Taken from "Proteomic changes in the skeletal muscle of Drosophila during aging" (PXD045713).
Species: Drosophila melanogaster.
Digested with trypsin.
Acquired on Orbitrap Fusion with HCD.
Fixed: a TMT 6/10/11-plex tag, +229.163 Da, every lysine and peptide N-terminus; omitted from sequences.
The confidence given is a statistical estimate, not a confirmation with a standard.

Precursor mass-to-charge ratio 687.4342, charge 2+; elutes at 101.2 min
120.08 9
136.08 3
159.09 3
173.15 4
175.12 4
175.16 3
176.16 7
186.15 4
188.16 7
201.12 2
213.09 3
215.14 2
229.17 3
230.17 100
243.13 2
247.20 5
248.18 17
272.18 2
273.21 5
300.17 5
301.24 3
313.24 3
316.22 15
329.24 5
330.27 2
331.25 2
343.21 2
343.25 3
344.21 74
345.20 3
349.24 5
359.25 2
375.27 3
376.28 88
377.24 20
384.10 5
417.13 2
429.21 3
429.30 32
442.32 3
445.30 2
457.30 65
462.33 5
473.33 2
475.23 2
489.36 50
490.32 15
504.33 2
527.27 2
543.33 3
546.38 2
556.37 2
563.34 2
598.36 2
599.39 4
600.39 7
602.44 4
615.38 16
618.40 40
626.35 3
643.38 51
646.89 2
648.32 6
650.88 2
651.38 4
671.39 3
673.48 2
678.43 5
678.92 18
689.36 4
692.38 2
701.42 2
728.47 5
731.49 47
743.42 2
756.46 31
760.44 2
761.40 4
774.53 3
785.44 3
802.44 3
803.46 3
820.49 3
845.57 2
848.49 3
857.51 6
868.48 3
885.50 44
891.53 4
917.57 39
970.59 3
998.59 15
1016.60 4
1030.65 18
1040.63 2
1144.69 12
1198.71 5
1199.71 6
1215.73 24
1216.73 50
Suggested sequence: NLWLELK, 0.99
PTMs: only the fixed ones
Elemental formula: C60[13C]8H110N12[15N]2O15
Error: +3.9 ppm
Explained intensity: 70%
Backbone bonds with an ion: 6 of 6
Protein: Exonuclease mut-7 homolog (Nbr, Q9VIF1)
Position in protein: 523-529
Taxon: Drosophila melanogaster
Order not fixed by the main ion series: none
Annotated peaks:
159.09 immonium W
215.14 internal LE-CO
230.17 cleaved tag
243.13 internal LE
272.18 internal LW-CO
300.17 internal LW
316.22 a1
344.21 b1
359.25 y1-NH3
376.28 y1
429.21 internal WLE
429.30 a2
457.30 b2
489.36 y2
600.39 y3-H2O
615.38 a3
618.40 y3
626.35 b3-NH3
643.38 b3
678.43 p-H2O^2
678.92 p-NH3^2
728.47 a4
731.49 y4
756.46 b4
857.51 a5
868.48 b5-NH3
885.50 b5
917.57 y5
970.59 a6
998.59 b6
1030.65 y6